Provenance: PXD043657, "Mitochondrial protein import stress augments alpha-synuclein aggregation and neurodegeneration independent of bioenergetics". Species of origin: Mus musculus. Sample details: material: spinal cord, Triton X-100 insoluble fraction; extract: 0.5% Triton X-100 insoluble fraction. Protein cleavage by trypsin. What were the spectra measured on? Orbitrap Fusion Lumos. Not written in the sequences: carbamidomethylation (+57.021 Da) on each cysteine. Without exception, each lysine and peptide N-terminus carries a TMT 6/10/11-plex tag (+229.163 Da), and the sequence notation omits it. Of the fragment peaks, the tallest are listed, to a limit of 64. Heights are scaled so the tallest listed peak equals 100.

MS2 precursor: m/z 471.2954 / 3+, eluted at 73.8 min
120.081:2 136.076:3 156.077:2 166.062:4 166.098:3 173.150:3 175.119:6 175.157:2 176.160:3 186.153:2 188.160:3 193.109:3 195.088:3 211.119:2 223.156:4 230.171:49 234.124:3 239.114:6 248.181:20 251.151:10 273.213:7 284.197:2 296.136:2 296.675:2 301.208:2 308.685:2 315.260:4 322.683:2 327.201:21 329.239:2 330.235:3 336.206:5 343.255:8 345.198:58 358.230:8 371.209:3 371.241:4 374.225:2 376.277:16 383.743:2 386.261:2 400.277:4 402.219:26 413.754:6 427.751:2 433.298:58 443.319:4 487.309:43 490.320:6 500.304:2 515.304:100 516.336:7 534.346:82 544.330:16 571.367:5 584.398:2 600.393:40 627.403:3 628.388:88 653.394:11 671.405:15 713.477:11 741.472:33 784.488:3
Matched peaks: 376.28 -> y1 +K | 433.30 -> y2 +G | 534.35 -> y3 +T | 671.41 -> y4 +H | 336.21 -> y4(2+) | 784.49 -> y5 +L | 345.20 -> b1 +N(deam) | 402.22 -> b2 +G | 515.30 -> b3 +L | 628.39 -> b4 +I | 741.47 -> b5 +L | 516.34 -> y3-H2O | 653.39 -> y4-H2O | 327.20 -> y4-H2O(2+) | 383.74 -> y5-H2O(2+) | 374.23 -> a2 | 487.31 -> a3 | 600.39 -> a4 | 713.48 -> a5 | 211.12 -> int HT-CO | 223.16 -> int LH-CO | 239.11 -> int HT | 251.15 -> int LH | 284.20 -> int GLI | 296.14 -> int HTG | 230.17 -> intact tag
Suggested sequence: N(deam)GLILHTGK
Certainty: 0.99
Mods: deamidation on N1
Chemical formula: C58[13C]8H112N14[15N]2O17
Calculated monoisotopic mass: 1410.8600 Da
Mass error: +3.1 ppm
Matched intensity: 82%
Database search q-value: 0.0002
Neutral mass: 1410.864 Da
Stretches of unproven order: none